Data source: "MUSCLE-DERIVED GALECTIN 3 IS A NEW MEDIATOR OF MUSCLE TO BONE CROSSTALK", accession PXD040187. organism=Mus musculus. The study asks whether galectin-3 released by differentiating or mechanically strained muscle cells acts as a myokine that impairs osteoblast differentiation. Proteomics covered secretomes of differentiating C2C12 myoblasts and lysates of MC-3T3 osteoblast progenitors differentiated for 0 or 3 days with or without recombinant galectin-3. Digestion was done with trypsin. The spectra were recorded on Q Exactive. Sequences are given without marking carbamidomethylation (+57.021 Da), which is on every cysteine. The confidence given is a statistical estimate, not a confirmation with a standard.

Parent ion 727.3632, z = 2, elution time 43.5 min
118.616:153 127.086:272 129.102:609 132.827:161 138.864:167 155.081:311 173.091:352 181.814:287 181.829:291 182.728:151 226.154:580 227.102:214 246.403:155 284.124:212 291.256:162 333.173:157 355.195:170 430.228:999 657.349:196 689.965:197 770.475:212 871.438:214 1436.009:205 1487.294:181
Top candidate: AEGPEVDVNLPKAD
Probability correct: 0.80
Labelled peaks:
173.09 → a2+
284.12 → int(EGP)
333.17 → y3+
430.23 → y4+
657.35 → y6+
871.44 → y8+